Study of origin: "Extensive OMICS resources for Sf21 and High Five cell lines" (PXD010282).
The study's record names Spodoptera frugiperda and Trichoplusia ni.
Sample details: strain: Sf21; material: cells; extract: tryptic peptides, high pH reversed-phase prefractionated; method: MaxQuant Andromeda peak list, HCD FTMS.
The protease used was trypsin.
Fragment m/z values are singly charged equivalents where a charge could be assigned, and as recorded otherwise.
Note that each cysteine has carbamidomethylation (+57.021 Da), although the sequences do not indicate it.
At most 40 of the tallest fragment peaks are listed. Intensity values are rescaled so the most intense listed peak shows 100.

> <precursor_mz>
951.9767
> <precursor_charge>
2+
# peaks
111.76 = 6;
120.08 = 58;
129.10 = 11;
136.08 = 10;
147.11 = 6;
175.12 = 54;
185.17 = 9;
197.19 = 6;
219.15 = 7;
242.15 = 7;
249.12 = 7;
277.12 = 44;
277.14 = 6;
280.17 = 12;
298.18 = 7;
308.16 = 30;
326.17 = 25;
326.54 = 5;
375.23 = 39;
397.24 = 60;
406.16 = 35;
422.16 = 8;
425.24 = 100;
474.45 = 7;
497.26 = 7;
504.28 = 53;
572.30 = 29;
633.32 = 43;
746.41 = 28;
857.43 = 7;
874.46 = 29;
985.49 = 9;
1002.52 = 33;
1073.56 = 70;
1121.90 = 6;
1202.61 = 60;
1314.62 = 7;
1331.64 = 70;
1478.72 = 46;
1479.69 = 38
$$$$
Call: (pyro)-QTLVFEEAQQLEESIR
How sure: 99%
Mods: cyclisation to pyroglutamate on the N-terminus | Calculated monoisotopic mass: 1901.9371 Da | Mass error: +0.9 ppm | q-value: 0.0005 | Precursor neutral mass: 1901.939 Da
Fragment assignments: immonium F = 120.08, y1 = 175.12, int. QL = 242.15, int. FE-CO = 249.12, int. FE = 277.12, a3 = 298.18, b3-H2O = 308.16, b3 = 326.17, y3 = 375.23, a4 = 397.24, int. FEE = 406.16, b4 = 425.24, y4 = 504.28, b5 = 572.30, y5 = 633.32, y6 = 746.41, y7-NH3 = 857.43, y7 = 874.46, y8-NH3 = 985.49, y8 = 1002.52, y9 = 1073.56, y10 = 1202.61, y11-NH3 = 1314.62, y11 = 1331.64, y12 = 1478.72